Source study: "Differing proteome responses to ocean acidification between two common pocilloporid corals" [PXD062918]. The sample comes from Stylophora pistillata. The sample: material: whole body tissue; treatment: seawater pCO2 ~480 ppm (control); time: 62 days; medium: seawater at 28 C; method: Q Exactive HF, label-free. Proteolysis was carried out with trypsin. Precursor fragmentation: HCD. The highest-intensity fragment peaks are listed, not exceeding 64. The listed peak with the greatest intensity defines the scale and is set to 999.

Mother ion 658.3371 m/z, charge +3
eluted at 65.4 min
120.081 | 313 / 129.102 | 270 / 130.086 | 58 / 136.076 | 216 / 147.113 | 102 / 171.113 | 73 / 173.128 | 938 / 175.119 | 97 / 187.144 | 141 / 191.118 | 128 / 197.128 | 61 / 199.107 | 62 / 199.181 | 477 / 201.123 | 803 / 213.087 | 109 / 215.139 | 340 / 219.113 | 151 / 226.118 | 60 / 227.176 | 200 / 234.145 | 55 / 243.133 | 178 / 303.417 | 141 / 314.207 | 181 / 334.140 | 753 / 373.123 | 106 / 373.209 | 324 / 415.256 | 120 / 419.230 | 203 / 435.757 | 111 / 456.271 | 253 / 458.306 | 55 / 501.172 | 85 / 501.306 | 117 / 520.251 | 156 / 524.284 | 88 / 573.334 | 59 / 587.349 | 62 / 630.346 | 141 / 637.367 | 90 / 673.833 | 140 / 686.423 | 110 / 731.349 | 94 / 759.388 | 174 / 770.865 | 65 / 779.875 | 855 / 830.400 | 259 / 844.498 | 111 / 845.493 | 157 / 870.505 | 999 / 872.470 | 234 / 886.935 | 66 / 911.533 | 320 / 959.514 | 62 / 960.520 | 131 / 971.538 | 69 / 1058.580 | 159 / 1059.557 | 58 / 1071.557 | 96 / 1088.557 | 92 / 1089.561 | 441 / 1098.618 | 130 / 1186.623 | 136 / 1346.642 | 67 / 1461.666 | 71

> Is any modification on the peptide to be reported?
Yes. The peptide carries the following: carbamidomethylation on C7.

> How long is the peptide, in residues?
It contains 18 residues.

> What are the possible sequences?
SLLTPDC[+57.0215]GASVLEEKPEK
Probability: 0.99

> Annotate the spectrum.
y(1)-H2O = 129.102 | y(1)-NH3 = 130.086 | y(1) = 147.113 | a(2) = 173.128 | b(2) = 201.123 | b(3) = 314.207 | y(3) = 373.209 | b(4) = 415.256 | internal PDC[+57.0215]GA = 501.172 | y(4) = 501.306 | y(5) = 630.346 | y(12)++ = 673.833 | y(13)++ = 731.349 | y(6) = 759.388 | y(14)-H2O++ = 770.865 | y(14)++ = 779.875 | y(15)++ = 830.400 | y(7) = 872.470 | y(16)++ = 886.935 | y(8) = 971.538 | y(9) = 1058.580 | y(11) = 1186.623

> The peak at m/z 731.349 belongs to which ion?
m/z 731.349 represents y(13)++, namely the last 13 residues (DCGASVLEEKPEK), charge 2+.